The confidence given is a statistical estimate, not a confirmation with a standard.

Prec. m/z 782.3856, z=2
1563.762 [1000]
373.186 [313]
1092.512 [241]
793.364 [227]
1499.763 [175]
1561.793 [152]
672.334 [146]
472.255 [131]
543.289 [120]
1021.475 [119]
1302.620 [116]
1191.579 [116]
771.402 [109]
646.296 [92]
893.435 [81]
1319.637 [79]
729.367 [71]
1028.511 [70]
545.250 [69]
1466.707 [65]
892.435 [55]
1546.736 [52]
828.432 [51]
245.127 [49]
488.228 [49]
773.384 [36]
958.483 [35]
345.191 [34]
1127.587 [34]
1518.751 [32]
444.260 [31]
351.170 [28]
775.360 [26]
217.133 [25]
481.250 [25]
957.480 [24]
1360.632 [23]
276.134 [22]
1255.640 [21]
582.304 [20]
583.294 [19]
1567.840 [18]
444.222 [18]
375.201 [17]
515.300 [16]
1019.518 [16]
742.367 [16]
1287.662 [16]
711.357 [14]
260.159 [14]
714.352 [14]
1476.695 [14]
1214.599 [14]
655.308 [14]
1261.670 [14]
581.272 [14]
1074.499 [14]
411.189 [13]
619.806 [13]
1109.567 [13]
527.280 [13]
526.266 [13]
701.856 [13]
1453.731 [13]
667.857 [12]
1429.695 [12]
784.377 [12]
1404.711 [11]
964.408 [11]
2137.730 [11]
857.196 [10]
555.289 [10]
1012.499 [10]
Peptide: PFQVAEVFTGHM[Oxidation]GK 0.99
Modifications: oxidation on M12
Mass error: +1.0 ppm
Intensity explained: 80%
Backbone bonds with an ion: 12 of 13
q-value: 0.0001
From protein: ATP synthase F(1) complex catalytic subunit beta, mitochondrial (Atp5f1b, P56480)
Position in protein: 467-480
Species: Mus musculus
Peptide ends: one end was not made by the enzyme
Fragment matches:
| m/z | ion |
|---|---|
| 1563.76 | precursor |
| 373.19 | b3 |
| 1092.51 | y10 |
| 793.36 | y7 |
| 672.33 | b6 |
| 472.26 | b4 |
| 543.29 | b5 |
| 1021.48 | y9 |
| 1302.62 | y12-17 |
| 1191.58 | y11 |
| 771.40 | b7 |
| 646.30 | y6 |
| 1319.64 | y12 |
| 729.37 | y7-64 |
| 1028.51 | y10-64 |
| 545.25 | y5 |
| 1466.71 | y13 |
| 892.44 | y8 |
| 828.43 | y8-64 |
| 245.13 | b2 |
| 488.23 | y4 |
| 773.38 | precursor-18^2 |
| 345.19 | a3 |
| 1127.59 | y11-64 |
| 444.26 | a4 |
| 351.17 | y3 |
| 775.36 | y7-18 |
| 217.13 | a2 |
| 481.25 | y5-64 |
| 957.48 | y9-64 |
| 1360.63 | b12 |
| 276.13 | internal FQ |
| 1255.64 | y12-64 |
| 375.20 | internal FQV |
| 515.30 | a5 |
| 1019.52 | b9 |
| 655.31 | b6-17 |
| 1074.50 | y10-18 |
| 526.27 | b5-17 |

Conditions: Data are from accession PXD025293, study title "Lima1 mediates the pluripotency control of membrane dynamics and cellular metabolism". Source species: Mus musculus. Recorded for this sample: treatment: proximity-dependent biotinylation of Lima1 interactors; extract: anti-biotin antibody enrichment of biotinylated peptides. Protein digestion was performed with trypsin. The mass spectrometer used for acquisition was timsTOF Pro. The software merged each recognised isotope cluster into one peak at charge 1.